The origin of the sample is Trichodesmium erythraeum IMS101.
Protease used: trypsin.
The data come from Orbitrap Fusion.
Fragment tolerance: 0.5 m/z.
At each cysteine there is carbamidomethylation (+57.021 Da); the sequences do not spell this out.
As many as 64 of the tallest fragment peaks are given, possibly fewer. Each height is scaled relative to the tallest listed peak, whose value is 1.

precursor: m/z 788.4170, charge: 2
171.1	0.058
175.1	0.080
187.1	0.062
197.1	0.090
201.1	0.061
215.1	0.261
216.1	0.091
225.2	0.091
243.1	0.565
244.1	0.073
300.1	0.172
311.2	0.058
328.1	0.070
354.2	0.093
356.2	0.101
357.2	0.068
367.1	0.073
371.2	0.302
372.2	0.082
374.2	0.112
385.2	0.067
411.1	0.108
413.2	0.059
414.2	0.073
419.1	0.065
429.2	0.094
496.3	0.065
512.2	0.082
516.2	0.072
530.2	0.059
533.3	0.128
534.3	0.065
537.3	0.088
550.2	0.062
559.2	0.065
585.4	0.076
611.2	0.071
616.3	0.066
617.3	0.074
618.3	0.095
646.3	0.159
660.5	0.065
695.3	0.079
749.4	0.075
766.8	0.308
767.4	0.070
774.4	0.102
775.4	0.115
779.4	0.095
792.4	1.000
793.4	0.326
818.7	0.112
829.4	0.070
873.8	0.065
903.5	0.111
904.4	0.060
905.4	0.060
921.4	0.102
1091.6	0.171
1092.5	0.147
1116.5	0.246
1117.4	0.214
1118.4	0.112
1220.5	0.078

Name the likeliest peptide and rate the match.
#1 IELEGLEPGTYNIK (0.99)

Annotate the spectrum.
215.1 [a(2)+], 225.2 [b(2)-H2O+], 243.1 [b(2)+], 328.1 [a(3)+], 356.2 [b(3)+], 374.2 [y(3)+], 537.3 [y(4)+], 695.3 [y(6)+], 767.4 [b(7)-NH3+], 774.4 [y(7)-H2O+], 775.4 [y(7)-NH3+], 779.4 [prec-H2O++], 792.4 [y(7)+], 793.4 [y(7)+ 13C], 921.4 [y(8)+], 1091.6 [y(10)+], 1092.5 [y(10)+ 13C], 1220.5 [y(11)+]